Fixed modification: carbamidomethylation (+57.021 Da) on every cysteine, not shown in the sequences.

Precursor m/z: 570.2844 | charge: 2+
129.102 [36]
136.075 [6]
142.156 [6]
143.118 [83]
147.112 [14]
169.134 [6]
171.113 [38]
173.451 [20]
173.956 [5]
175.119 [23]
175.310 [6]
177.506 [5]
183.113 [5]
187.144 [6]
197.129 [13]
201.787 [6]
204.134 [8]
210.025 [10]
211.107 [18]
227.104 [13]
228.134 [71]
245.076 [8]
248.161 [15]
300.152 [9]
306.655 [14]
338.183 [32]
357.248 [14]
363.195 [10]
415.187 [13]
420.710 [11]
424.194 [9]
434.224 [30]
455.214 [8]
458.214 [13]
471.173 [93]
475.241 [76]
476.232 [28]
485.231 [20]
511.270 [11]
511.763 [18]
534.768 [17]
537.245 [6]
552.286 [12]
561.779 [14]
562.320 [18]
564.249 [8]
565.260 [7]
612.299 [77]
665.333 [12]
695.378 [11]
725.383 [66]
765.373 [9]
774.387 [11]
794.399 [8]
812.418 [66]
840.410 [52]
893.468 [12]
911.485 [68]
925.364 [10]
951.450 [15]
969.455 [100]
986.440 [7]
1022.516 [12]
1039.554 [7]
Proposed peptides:
1. AVEDLHHYR, probability 99%
PTMs: none
Explained intensity: 51%
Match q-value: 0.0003
From protein: Phosphatidylserine decarboxylase proenzyme, mitochondrial (PISD, Q9UG56)
Peptide ends: one end was not made by the enzyme
Residues the ladder does not order: none
Fragment matches:
129.102 [36] unknown
136.075 [6] Y immonium
142.156 [6] unknown
143.118 [83] a2
147.112 [14] unknown
169.134 [6] unknown
171.113 [38] b2
173.451 [20] unknown
173.956 [5] unknown
175.119 [23] y1
175.310 [6] unknown
177.506 [5] unknown
183.113 [5] unknown
187.144 [6] unknown
197.129 [13] unknown
201.787 [6] unknown
204.134 [8] unknown
210.025 [10] unknown
211.107 [18] unknown
227.104 [13] unknown
228.134 [71] unknown
245.076 [8] internal ED
248.161 [15] unknown
300.152 [9] b3
306.655 [14] y4²⁺
338.183 [32] y2
357.248 [14] unknown
363.195 [10] y5²⁺
415.187 [13] b4
420.710 [11] y6²⁺
424.194 [9] unknown
434.224 [30] unknown
455.214 [8] unknown
458.214 [13] y3-NH3
471.173 [93] unknown
475.241 [76] y3
476.232 [28] y7-H2O²⁺
485.231 [20] y7²⁺
511.270 [11] unknown
511.763 [18] unknown
534.768 [17] y8²⁺
537.245 [6] unknown
552.286 [12] unknown
561.779 [14] parent-NH3²⁺
562.320 [18] unknown
564.249 [8] unknown
565.260 [7] unknown
612.299 [77] y4
665.333 [12] b6
695.378 [11] unknown
725.383 [66] y5
765.373 [9] unknown
774.387 [11] unknown
794.399 [8] unknown
812.418 [66] unknown
840.410 [52] y6
893.468 [12] unknown
911.485 [68] unknown
925.364 [10] unknown
951.450 [15] y7-H2O
969.455 [100] y7
986.440 [7] unknown
1022.516 [12] unknown
1039.554 [7] unknown

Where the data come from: Organism(s): Homo sapiens. HEK293T lysates immunoprecipitated with anti-FLAG M2 magnetic beads; on-bead reduction, chloroacetamide alkylation and trypsin digestion; C18 desalting; nano-LC on a 50 cm PepMap C18 column over 180 min; Orbitrap Fusion, data-dependent CID, Top speed. Experimental condition: strain: HEK293T; material: cells; genotype: 3x-FLAG-viperin overexpression; treatment: anti-FLAG pull-down; extract: anti-FLAG immunoprecipitation. Proteins were digested with trypsin. Fragmentation: HCD; instrument: Orbitrap Fusion.